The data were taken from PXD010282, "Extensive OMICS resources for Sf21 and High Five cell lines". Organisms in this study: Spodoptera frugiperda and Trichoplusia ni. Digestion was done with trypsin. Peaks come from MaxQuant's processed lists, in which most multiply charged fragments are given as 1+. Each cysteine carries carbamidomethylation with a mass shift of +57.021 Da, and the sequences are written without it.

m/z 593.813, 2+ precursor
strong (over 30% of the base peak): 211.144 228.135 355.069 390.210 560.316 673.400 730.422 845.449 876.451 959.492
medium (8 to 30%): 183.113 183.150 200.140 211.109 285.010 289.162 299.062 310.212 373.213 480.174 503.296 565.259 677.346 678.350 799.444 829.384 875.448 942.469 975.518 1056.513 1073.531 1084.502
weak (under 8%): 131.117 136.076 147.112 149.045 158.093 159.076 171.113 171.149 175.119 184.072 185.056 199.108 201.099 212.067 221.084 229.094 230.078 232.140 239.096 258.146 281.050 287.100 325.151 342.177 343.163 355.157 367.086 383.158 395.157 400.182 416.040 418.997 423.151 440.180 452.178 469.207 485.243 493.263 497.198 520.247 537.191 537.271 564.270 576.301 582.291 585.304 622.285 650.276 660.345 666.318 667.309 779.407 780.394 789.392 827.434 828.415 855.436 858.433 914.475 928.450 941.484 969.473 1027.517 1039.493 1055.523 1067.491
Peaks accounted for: 158.093 -> y1-NH3 | 159.076 -> TG internal | 171.113 -> GL internal | 175.119 -> y1 | 200.140 -> a2 | 201.099 -> NN-CO internal | 211.109 -> b2-NH3 | 228.135 -> b2 | 229.094 -> NN internal | 230.078 -> NN[+0.9840] internal | 232.140 -> y2 | 287.100 -> NN[+0.9840]G internal | 289.162 -> y3 | 325.151 -> b3-NH3 | 342.177 -> b3 | 343.163 -> N[+0.9840]GLG internal | 390.210 -> y4 | 400.182 -> NN[+0.9840]GL internal | 440.180 -> b4-NH3 | 497.198 -> b5-NH3 | 503.296 -> y5 | 537.271 -> y11++ | 560.316 -> y6 | 585.304 -> precursor-NH3++ | 666.318 -> b7-H2O | 667.309 -> b7-NH3 | 673.400 -> y7 | 730.422 -> y8 | 779.407 -> b8-H2O | 780.394 -> b8-NH3 | 827.434 -> y9-H2O | 828.415 -> y9-NH3 | 845.449 -> y9 | 941.484 -> y10-H2O | 942.469 -> y10-NH3 | 959.492 -> y10 | 1055.523 -> y11-H2O | 1056.513 -> y11-NH3 | 1073.531 -> y11
Peptide candidates:
* LNNN[+0.9840]GLGITGGR (prob. 99%)
Formula: C48H83N17O18
Theoretical neutral mass: 1185.6102 Da
Share of listed intensity explained: 59%
Bond coverage: 11 of 11
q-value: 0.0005